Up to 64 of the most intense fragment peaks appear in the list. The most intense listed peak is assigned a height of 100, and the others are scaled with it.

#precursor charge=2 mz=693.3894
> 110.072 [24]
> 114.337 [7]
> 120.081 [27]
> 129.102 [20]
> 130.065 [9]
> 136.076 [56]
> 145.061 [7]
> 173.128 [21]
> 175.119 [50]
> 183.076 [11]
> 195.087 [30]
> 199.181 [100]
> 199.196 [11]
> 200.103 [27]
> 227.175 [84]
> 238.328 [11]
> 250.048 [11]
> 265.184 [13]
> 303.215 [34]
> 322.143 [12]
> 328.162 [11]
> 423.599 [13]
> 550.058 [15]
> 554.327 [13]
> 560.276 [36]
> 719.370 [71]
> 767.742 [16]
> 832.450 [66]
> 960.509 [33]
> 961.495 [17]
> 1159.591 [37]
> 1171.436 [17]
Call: LLAQQLSEAEKR - 0.99
Modifications: none
Formula: C59H104N18O20
Calculated mass: 1384.7674 Da
Error: -2.3 ppm
Bond coverage: 6 of 11
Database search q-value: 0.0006
Order not fixed by the main ion series: A3-Q4, S7-E10
What each peak is: 175.119 = y1; 199.181 = a2; 200.103 = internal AQ; 227.175 = b2; 303.215 = y2; 328.162 = internal AQQ; 554.327 = b5; 719.370 = y6; 832.450 = y7; 960.509 = y8; 1159.591 = y10

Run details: Source species: Synechococcus elongatus PCC 7942 = FACHB-805. Recorded for this sample: strain: PCC 7942; material: cells; genotype: sucrose export strain (CscB-SPS); extract: streptavidin-enriched biotinylated proteins; comparison: NblS-APEX2 bait versus parent strain without fusion. enzyme=trypsin. The experiment used Q Exactive as its mass spectrometer. The peak lists were processed by MaxQuant, which moves fragments of known charge to their 1+ m/z.